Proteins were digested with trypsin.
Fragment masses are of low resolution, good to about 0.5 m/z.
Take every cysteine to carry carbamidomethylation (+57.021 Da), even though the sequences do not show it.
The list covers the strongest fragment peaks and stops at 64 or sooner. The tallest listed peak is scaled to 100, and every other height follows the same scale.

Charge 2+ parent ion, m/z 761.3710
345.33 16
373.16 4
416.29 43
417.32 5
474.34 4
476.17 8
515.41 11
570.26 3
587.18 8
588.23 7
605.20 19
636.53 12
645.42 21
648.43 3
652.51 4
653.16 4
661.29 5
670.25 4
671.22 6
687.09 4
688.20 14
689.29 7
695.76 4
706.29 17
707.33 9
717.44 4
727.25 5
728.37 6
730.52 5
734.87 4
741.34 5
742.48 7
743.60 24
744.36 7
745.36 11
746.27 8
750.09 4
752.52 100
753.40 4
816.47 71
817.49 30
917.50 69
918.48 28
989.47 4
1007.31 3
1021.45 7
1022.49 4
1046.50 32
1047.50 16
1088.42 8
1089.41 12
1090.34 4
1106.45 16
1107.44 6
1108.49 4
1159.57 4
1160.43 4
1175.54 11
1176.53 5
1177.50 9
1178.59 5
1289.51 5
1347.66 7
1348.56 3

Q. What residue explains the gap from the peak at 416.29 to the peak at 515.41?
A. Delta = 99.12; match: valine (V) (residue mass 99.07).

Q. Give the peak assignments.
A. y3 (345.33), y4 (416.29), y4+i (417.32), b4 (476.17), y5 (515.41), b5-H2O (587.18), b5 (605.20), y12-H2O^2 (636.53), y12^2 or y6-NH3 (645.42), b6-H2O (688.20), b6 (706.29), b6+i (707.33), y7-NH3 (742.48), b7-H2O (745.36), p-H2O^2 (752.52), y8 (816.47), y8+i (817.49), y9 (917.50), y9+i (918.48), b9-H2O (989.47), b9 (1007.31), y10 (1046.50), y10+i (1047.50), b10-H2O (1088.42), b10-NH3 (1089.41), b10-NH3+i (1090.34), b10 (1106.45), b10+i (1107.44), b11-H2O (1159.57), b11-NH3 (1160.43), y11 (1175.54), y11+i (1176.53), b11 (1177.50), b11+i (1178.59), b13 (1347.66), b13+i (1348.56)

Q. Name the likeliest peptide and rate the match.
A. MTNEETGPFVAGLR
Match confidence: 99%

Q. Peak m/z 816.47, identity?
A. The signal at m/z 816.47 is annotated y8: the last 8 residues (GPFVAGLR), charge 1+.

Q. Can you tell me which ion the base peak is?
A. Peak m/z 752.52 -> p-H2O^2: the whole peptide after loss of water.

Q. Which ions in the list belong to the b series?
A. b4, b5, b6, b9, b10, b11 and b13.

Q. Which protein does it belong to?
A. Methylglutaconyl-CoA hydratase, mitochondrial (A0A8W8M5C1), residues 115 to 128 (shared; other genes: 5).